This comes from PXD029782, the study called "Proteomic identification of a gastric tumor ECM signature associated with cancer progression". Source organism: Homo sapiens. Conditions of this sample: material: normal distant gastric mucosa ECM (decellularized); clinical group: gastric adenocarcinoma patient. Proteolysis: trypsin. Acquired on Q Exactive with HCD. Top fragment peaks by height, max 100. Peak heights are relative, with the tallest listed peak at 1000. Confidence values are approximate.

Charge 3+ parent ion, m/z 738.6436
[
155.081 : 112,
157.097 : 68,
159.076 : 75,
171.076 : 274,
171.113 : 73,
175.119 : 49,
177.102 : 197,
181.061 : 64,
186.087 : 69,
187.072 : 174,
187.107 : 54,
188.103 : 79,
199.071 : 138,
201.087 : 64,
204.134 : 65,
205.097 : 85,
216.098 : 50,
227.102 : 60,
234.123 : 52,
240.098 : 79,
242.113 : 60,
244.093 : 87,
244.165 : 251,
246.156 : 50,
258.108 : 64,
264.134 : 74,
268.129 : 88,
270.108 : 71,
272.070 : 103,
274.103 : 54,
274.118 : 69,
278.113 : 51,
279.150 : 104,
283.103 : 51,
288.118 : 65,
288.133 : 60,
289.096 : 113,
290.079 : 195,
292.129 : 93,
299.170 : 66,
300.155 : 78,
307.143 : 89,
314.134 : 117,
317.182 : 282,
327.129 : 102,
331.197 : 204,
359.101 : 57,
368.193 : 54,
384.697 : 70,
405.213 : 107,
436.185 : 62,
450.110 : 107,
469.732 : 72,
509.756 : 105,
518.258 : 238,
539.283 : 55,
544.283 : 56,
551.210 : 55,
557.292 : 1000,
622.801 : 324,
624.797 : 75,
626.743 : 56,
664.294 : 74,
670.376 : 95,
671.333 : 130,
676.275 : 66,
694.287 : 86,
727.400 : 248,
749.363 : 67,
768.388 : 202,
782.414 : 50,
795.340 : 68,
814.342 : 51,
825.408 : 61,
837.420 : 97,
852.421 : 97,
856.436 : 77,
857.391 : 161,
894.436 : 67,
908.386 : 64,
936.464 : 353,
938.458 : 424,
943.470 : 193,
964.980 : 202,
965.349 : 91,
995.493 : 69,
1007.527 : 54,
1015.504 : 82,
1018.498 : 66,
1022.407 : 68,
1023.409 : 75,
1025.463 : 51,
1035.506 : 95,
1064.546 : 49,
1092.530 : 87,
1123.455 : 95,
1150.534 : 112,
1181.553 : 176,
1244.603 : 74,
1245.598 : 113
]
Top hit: QYIC(+57.02)EC(+57.02)EC(+57.02)QSEGIPESPK, 99%
Modified residues: carbamidomethylation on C4, carbamidomethylation on C6 and carbamidomethylation on C8
Elemental formula: C90H140N24O35S3
Share of listed intensity explained: 29%
Protein's organism: Homo sapiens
Precursor neutral mass: 2212.909 Da
Specificity: one end was not made by the enzyme
Peak assignments: 557.292 -> y_5, 244.165 -> y_2, 727.400 -> y_7, 331.197 -> y_3, 943.470 -> y_9, 314.134 -> internal-PES, 450.110 -> internal-C(+57.02)EC(+57.02), 405.213 -> b_3, 279.150 -> y_5 2+, 670.376 -> y_6, 292.129 -> b_2, 965.349 -> b_7-H2O, 694.287 -> b_5, 300.155 -> internal-EGI, 856.436 -> y_8, 264.134 -> a_2, 274.118 -> b_2-H2O, 157.097 -> y_3-H2O 2+, 676.275 -> b_5-H2O, 539.283 -> y_5-H2O, 274.103 -> internal-SEG